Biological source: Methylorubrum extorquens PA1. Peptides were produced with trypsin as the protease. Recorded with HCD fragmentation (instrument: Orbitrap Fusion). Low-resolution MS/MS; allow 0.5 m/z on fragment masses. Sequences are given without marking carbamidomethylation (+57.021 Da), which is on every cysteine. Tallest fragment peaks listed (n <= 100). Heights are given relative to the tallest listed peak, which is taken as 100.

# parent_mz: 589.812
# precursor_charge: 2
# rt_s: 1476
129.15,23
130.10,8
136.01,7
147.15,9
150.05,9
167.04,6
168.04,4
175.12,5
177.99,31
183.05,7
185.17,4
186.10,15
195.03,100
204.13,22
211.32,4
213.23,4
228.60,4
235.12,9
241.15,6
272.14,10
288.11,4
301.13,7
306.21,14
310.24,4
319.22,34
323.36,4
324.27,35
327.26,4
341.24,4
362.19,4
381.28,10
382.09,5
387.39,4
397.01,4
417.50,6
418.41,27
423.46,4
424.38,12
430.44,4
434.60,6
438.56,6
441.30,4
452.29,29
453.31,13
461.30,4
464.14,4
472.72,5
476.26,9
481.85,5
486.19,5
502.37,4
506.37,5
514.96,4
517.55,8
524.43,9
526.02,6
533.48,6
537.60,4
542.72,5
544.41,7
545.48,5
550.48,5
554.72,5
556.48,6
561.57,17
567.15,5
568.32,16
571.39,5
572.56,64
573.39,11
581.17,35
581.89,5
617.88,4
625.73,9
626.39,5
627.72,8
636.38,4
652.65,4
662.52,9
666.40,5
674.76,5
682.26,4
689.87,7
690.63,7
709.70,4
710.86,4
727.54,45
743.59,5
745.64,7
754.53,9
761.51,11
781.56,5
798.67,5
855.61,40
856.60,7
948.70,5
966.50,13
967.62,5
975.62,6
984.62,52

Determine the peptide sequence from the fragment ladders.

Neutral precursor mass: 1177.609 Da, from m/z 589.812 at charge 2+.

The y series goes from the C-terminus, and its starting value is water plus a proton (19.018):
y1 147.15: +128.13 = K/Q
y2 204.13: +56.98 = G
y3 319.22: +115.09 = D
y4 418.41: +99.19 = V
y 727.54: +309.13 = residues not identified by this step
y 855.61: +128.07 = possibly K/Q, or A + G (order not shown)
y 984.62: +129.01 = E
Delta mass, final y ion to intact peptide (MH+): 194.00 = possibly G + H, or P + P (order not shown)

b series, read from the N-terminus, beginning at a proton (1.007):
b2 195.03: +194.02 = possibly G + H, or P + P (order not shown)
b3 324.27: +129.24 = E
b4 381.28: +57.01 = G
b5 452.29: +71.01 = A
b7 662.52: +210.23 = possibly L/I + P (order not shown)
b8 761.51: +98.99 = V
b10 975.62: +214.11 = possibly D + V, or L/I + T (order not shown)
Last b ion to whole peptide (MH+, less water): 184.99 = possibly A + N, or G + K/Q (order not shown)

These steps get as far as <194.02>EGA<210.23>VVDG(K/Q), leaving the gaps open.

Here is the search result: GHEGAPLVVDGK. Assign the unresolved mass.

Gap 194.02 -> GH (194.080)
Gap 210.23 -> PL (210.137)
Calculated mass 1177.609 Da; observed 1177.609 Da.

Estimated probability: 99%
Explained peaks: 129.15 = y1-H2O, 147.15 = y1, 195.03 = b2, 204.13 = y2, 306.21 = b3-H2O, 319.22 = y3, 324.27 = b3, 381.28 = b4, 418.41 = y4, 424.38 = a5, 452.29 = b5, 561.57 = y11^2, 581.17 = precursor-H2O^2, 662.52 = b7, 727.54 = y7, 761.51 = b8, 781.56 = y8-NH3, 855.61 = y9, 856.60 = y9+i, 975.62 = b10, 984.62 = y10